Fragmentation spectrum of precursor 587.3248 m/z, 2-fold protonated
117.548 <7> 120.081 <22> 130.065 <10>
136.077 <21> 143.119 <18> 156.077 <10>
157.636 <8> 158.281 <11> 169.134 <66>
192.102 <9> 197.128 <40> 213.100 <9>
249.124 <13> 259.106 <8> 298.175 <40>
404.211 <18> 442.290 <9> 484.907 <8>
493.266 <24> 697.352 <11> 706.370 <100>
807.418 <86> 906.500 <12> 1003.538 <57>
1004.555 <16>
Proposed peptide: GLPVTPTFWR
ID confidence: 90%
Could also be: none found
PTMs: none
Chemical formula: C57H84N14O13
Calculated mass: 1172.6342 Da
Explained intensity: 77%
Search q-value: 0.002
Taxon: Homo sapiens
Neutral mass: 1172.635 Da
Order not fixed by the main ion series: G1-L2, P3-V4, P6-R10
Fragment ions:
117.548 <7>[n/a] 120.081 <22>[imm F] 130.065 <10>[n/a]
136.077 <21>[n/a] 143.119 <18>[a2] 156.077 <10>[n/a]
157.636 <8>[n/a] 158.281 <11>[n/a] 169.134 <66>[int(PV-CO)]
192.102 <9>[n/a] 197.128 <40>[int(PV)] 213.100 <9>[n/a]
249.124 <13>[int(TF)] 259.106 <8>[n/a] 298.175 <40>[int(PVT)]
404.211 <18>[y6++] 442.290 <9>[n/a] 484.907 <8>[n/a]
493.266 <24>[y8-H2O++] 697.352 <11>[n/a] 706.370 <100>[y5]
807.418 <86>[y6] 906.500 <12>[n/a] 1003.538 <57>[y8]
1004.555 <16>[n/a]

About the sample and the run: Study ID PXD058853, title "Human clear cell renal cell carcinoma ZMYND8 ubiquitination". Biological source: Homo sapiens. Sample details: strain: HEK293T; material: cell lysate immunoprecipitate; genotype: overexpression of tagged ZMYND8, ubiquitin and SPOP. The protein sample was treated with trypsin for digestion. Recorded on LTQ Orbitrap Elite. Multiply charged fragments may be listed at their singly charged m/z, since the data were charge-deconvoluted.